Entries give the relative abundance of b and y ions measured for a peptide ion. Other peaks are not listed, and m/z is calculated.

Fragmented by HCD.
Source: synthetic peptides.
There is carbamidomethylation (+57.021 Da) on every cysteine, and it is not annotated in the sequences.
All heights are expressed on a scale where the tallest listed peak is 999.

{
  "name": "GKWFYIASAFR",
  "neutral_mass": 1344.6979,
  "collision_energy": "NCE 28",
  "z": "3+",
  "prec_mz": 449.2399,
  "mz_array": [175.119,186.124,240.632,276.150,322.187,341.671,372.203,393.224,398.213,480.257,519.271,551.294,664.378,682.335,795.419,866.456],
  "intensity_array": [70,50,30,30,120,20,20,200,10,749,90,999,100,320,70,10],
  "ion": ["y1","b2","y4++","y5++","y2","b5++","b3","y3","b6++","y4","b4","y5","y6","b5","b6","b7"]
}

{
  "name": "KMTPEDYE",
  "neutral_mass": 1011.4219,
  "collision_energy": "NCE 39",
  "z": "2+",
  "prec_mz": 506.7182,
  "mz_array": [148.060,260.143,311.124,361.190,458.243,587.286,652.246,702.313],
  "intensity_array": [999,160,160,350,30,70,50,280],
  "ion": ["y1","b2","y2","b3","b4","b5","y5","b6"]
}

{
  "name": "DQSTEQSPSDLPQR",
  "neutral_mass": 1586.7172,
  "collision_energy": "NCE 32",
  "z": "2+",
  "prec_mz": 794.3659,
  "mz_array": [175.119,244.093,303.178,331.125,400.230,406.717,432.173,513.314,561.215,628.341,689.274,715.373,776.306,812.426,899.458,1027.517,1156.559,1257.607,1344.639],
  "intensity_array": [120,559,30,160,789,20,20,529,60,50,30,50,60,999,789,350,270,190,250],
  "ion": ["y1","b2","y2","b3","y3","y7++","b4","y4","b5","y5","b6","y6","b7","y7","y8","y9","y10","y11","y12"]
}

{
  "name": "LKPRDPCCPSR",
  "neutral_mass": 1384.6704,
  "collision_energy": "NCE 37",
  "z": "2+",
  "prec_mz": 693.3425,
  "mz_array": [175.119,359.204,495.340,519.234,572.753,610.367,776.318,891.345,1027.481],
  "intensity_array": [120,60,40,30,260,490,999,90,30],
  "ion": ["y1","y3","b4","y4","y9++","b5","y6","y7","b8"]
}

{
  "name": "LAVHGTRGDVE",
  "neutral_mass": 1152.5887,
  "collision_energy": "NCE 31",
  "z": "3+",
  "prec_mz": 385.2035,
  "mz_array": [148.060,185.128,247.129,284.197,290.166,421.256,435.707,454.241,485.241,503.775,520.760,575.278,676.326,733.348,870.406,907.474],
  "intensity_array": [420,200,20,20,60,50,829,999,70,50,180,10,40,370,120,50],
  "ion": ["y1","b2","y2","b3","b6++","b4","y8++","b9++","y9++","b10++","y10++","y5","y6","y7","y8","b9"]
}

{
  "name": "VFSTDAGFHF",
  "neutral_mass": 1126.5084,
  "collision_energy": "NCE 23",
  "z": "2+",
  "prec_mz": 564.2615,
  "mz_array": [166.086,247.144,303.145,334.176,441.193,481.722,507.235,514.727,550.251,578.272,693.299,794.347,881.379,1028.447],
  "intensity_array": [10,400,30,60,20,10,50,70,20,70,90,130,999,120],
  "ion": ["y1","b2","y2","b3","y8++","b9++","y4","y9++","b5","y5","y6","y7","y8","y9"]
}